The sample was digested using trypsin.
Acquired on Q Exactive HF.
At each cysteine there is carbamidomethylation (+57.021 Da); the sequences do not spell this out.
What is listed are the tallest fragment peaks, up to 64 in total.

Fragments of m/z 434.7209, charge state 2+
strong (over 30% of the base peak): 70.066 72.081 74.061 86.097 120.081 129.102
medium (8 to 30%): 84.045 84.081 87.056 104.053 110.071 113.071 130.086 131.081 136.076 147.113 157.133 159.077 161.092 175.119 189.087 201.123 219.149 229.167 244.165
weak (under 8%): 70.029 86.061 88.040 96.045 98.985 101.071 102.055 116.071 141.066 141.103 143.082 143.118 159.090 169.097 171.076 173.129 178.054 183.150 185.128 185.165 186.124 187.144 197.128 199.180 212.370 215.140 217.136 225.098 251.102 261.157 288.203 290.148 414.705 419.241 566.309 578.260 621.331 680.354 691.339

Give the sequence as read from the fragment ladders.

Precursor record: m/z 434.7209 | charge 2+ | neutral mass 867.427 Da.

The y ladder begins at 19.018 (water plus a proton) and is read from the C-terminus:
y1 175.119: +156.101 = R
y2 288.203: +113.084 = L/I
y3 419.241: +131.038 = M
y4 566.309: +147.068 = F
y5 680.354: +114.045 = N
Between the last y ion and the whole peptide (MH+): 188.08 = maybe G + M, or S + T; order not shown

That gives [gap 188.08]NFMLR; these steps do not settle the rest. Leu and Ile weigh the same, so both are written L.

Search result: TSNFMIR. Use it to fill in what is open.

Gap 188.08 -> TS (188.080)
Peptide mass: 867.427 Da (calculated).

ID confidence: 98%
Identified fragments: 74.061 -> a1, 86.097 -> imm L/I, 87.056 -> imm N, 104.053 -> imm M, 120.081 -> imm F, 161.092 -> a2, 171.076 -> b2-H2O, 175.119 -> y1, 189.087 -> b2, 288.203 -> y2, 419.241 -> y3, 566.309 -> y4, 680.354 -> y5